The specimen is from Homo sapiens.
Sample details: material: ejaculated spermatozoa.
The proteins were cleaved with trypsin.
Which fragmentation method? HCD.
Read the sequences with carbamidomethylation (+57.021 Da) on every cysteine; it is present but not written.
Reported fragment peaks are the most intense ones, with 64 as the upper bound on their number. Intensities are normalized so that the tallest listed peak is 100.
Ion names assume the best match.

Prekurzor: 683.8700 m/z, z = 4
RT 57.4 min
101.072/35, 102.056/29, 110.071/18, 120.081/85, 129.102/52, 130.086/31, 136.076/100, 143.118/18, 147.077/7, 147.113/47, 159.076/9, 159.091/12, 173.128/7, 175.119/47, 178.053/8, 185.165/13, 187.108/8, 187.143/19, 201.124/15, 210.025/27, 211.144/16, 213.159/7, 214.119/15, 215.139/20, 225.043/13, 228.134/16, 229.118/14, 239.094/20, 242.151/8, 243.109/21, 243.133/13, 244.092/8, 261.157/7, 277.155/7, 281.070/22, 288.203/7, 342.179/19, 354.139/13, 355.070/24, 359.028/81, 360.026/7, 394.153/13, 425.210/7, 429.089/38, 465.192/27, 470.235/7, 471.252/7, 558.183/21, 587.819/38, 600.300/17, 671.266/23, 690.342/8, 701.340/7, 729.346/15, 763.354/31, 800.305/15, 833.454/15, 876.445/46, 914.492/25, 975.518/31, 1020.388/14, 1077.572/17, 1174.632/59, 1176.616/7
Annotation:
147.113	y1
833.454	y7
1077.572	y9
1174.632	y10
587.819	y10++
471.252	b4
600.300	b5
763.354	b6
876.445	b7
975.518	b8
129.102	y1-H2O
130.086	y1-NH3
215.139	y4-NH3++
342.179	int QNV
470.235	int VQQN
101.072	imm Q
102.056	imm E
120.081	imm F
136.076	imm Y
Best match: KDQVEYLVQQNVIPPFCNLLSVK as its M+1 isotope [90%]
Modified residues: only the fixed ones | Molecular formula: C124H199N31O36S | Theoretical neutral mass: 2730.4415 Da | Intensity explained: 48% | Cleavages seen: 9 of 22 | From protein: Importin subunit alpha-4 (KPNA3, O00505) | Order not fixed by the main ion series: K1-V4, Q9-I13, P15-F16, C17-V22